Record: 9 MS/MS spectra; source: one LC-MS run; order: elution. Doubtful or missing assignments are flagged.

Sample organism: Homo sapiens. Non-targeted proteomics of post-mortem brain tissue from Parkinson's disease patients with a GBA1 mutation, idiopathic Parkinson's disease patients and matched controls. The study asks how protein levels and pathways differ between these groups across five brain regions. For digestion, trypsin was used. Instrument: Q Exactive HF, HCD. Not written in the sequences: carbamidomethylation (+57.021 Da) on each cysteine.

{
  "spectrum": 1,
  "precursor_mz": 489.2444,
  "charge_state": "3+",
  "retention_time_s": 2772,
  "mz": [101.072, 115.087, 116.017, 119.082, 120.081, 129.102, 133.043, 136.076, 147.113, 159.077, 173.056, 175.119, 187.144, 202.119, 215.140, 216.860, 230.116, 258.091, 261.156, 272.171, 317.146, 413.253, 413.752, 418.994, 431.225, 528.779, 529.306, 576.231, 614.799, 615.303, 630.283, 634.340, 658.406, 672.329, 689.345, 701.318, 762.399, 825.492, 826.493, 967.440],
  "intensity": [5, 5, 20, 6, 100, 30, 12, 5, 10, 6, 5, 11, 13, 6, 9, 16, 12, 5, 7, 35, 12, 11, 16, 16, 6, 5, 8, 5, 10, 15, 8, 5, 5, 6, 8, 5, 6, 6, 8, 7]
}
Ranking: {"IEQKYDADLENK": 0.90}
Chemical formula: C63H100N16O24; Bonds covered: 4 of 11; Measured neutral mass: 1464.711 Da
Labelled peaks: y1 +K = 147.113, y2 +N = 261.156, y6 = 689.345, y8 +YD = 967.440, y1-H2O = 129.102, y6-NH3 = 672.329, a2 = 215.140, immonium Q = 101.072, immonium Y = 136.076

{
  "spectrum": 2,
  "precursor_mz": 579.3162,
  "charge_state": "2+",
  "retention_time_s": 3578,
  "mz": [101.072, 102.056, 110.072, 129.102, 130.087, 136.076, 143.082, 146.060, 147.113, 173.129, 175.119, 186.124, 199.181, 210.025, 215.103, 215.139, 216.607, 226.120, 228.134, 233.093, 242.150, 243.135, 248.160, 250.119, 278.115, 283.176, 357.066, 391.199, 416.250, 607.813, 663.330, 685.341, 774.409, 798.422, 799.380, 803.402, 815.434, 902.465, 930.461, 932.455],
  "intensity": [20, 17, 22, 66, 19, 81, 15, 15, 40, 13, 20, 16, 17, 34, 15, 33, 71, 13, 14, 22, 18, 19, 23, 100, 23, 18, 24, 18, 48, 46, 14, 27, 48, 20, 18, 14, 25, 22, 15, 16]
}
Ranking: {"AAIQSQLDGVR": 0.35, "AALQSQAEALR": 0.20}
The evidence is split between these peptides.
Measured neutral mass: 1156.618 Da
Labelled peaks (first sequence): y1 +R = 175.119, y7 = 774.409, y8 +Q = 902.465, b2 +AA = 143.082, immonium Q = 101.072
Likely co-fragmented peptide: NYLEPGKECVQPATK, charge 3, m/z 578.62; its peaks: y1 = 147.113, y2 = 248.160, b2 = 278.115, b3 = 391.199, y4 = 416.250, y7 = 803.402, y8 = 932.455

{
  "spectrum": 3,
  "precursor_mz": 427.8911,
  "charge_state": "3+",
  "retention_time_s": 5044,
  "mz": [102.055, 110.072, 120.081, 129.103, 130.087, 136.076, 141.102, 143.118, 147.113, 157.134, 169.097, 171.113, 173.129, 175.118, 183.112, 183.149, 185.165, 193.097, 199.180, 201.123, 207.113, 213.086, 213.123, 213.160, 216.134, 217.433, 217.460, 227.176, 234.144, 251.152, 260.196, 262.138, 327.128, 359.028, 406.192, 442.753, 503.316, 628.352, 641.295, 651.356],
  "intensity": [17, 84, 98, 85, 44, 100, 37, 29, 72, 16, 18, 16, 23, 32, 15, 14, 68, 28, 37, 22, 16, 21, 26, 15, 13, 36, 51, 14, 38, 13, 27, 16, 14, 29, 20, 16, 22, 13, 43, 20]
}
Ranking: {"APDNPFHGIVSK": 0.90}
Chemical formula: C58H88N16O17; Bonds covered: 5 of 11; Measured neutral mass: 1280.651 Da
Labelled peaks: y1 +K = 147.113, y2 +S = 234.144, y5 +GIV = 503.316, y8^2 +PFH = 442.753, b2 +AP = 169.097, y1-H2O = 129.103, y1-NH3 = 130.087, y2-H2O = 216.134, a2 = 141.102, internal-PDN = 327.128, internal-PFHGIV = 651.356, immonium H = 110.072, immonium F = 120.081

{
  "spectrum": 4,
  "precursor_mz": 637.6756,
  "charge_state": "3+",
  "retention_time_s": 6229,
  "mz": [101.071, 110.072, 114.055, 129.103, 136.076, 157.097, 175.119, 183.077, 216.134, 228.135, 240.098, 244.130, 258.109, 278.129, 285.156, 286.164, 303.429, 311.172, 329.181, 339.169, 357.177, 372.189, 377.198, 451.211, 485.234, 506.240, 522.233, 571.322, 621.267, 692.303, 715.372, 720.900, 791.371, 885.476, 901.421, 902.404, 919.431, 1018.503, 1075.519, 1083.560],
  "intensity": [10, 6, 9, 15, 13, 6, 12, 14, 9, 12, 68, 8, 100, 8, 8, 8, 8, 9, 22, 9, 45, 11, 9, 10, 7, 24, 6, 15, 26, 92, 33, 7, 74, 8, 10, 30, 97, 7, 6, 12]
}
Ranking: {"YVLHIQGSQGIGSPGEIR": 0.90}
Chemical formula: C84H135N25O26; Bonds covered: 5 of 17; Measured neutral mass: 1910.005 Da
Labelled peaks: y1 +R = 175.119, y5 = 571.322, y5^2 = 286.164, y7 +GS = 715.372, y9 +GI = 885.476, b10 = 1083.560, immonium Q = 101.071, immonium H = 110.072, immonium Y = 136.076

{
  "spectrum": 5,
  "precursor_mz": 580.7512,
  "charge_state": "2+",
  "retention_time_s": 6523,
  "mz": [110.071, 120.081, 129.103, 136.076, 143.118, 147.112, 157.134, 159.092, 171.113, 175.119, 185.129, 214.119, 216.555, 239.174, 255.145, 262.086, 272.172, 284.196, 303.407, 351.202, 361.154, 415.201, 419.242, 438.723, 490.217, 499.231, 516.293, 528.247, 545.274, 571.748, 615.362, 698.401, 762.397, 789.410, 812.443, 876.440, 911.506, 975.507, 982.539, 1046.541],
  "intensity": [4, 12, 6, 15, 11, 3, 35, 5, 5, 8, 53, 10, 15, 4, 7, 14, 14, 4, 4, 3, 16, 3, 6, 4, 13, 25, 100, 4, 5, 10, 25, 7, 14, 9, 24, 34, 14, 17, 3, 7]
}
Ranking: {"VTCACQEHR": 0.85}
Chemical formula: C44H73N17O16S2; Bonds covered: 2 of 8; Measured neutral mass: 1159.488 Da
Labelled peaks: y1 +R = 175.119, b3 +VTC = 361.154, p-H2O^2 = 571.748, immonium H = 110.071

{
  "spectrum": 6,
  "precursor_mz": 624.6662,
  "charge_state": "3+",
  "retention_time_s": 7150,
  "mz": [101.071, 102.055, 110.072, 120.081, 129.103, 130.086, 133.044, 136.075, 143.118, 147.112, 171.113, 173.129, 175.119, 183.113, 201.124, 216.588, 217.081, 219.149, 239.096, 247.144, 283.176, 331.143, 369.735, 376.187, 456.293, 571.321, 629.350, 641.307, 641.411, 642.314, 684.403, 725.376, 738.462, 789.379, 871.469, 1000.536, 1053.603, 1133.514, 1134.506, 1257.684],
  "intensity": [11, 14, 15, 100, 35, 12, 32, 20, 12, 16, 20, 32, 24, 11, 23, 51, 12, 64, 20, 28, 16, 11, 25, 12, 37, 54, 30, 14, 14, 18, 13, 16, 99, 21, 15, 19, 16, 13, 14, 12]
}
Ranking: {"LGCNGLGFSDLPGKPLAR": 0.90}
Chemical formula: C82H134N24O24S; Bonds covered: 8 of 17; Measured neutral mass: 1870.977 Da
Labelled peaks: y1 +R = 175.119, y4 +PLA = 456.293, y6 +GK = 641.411, y7 +P = 738.462, y7^2 = 369.735, y10 +SDL = 1053.603, y12 +GF = 1257.684, y12^2 = 629.350, b2 +LG = 171.113, b3 +C = 331.143, a2 = 143.118, internal-PGK = 283.176, immonium F = 120.081, immonium C(cam) = 133.044

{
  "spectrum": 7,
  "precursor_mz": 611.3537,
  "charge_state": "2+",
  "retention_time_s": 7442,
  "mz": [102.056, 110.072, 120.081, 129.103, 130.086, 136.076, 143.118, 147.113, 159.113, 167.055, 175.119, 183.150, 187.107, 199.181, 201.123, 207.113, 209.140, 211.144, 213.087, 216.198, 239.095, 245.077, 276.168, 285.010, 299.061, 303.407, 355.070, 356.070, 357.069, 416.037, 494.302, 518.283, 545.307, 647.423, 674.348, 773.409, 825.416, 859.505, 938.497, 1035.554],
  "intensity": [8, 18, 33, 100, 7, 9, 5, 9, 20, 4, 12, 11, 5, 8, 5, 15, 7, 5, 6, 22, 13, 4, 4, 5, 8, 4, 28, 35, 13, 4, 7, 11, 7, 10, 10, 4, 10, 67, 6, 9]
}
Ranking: {"SFKPDFILVR": 0.90}
Chemical formula: C59H92N14O14; Bonds covered: 4 of 9; Measured neutral mass: 1220.693 Da
Labelled peaks: y1 +R = 175.119, y5 = 647.423, y7 +PD = 859.505, y8^2 +K = 494.302, a2 = 207.113, immonium F = 120.081

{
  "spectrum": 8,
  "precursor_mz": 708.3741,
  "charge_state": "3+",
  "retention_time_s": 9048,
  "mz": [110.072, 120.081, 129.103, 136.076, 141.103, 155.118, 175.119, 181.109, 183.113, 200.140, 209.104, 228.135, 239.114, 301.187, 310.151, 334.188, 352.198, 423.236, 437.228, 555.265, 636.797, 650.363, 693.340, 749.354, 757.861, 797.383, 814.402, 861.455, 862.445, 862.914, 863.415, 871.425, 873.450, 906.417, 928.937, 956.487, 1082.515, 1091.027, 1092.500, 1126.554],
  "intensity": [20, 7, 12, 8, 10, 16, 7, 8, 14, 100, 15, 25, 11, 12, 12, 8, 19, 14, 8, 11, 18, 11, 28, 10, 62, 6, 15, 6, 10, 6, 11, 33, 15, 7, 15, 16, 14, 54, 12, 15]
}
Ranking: {"GVIDLAEVEAVAPGTPTMGAPK": 0.60}
Measured neutral mass: 2122.100 Da
Labelled peaks: y10 = 956.487, y18-NH3^2 = 861.455, a2 = 129.103

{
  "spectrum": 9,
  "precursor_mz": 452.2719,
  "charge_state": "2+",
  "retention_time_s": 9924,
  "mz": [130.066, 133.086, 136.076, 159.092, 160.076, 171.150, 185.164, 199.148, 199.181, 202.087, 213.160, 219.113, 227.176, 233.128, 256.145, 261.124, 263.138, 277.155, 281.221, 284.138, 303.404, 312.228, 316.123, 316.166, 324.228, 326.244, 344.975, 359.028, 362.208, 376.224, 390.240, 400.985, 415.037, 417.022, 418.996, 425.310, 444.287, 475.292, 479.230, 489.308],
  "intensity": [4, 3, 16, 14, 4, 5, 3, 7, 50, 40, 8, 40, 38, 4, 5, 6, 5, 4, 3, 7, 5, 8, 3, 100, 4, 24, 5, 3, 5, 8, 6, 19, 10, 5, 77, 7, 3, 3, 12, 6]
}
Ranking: {"VLVLMNSK": 0.90}
Chemical formula: C40H74N10O11S; Bonds covered: 3 of 7; Measured neutral mass: 902.529 Da
Labelled peaks: y4 = 479.230, b2 +VL = 213.160, b3 +V = 312.228, b4 +L = 425.310, a2 = 185.164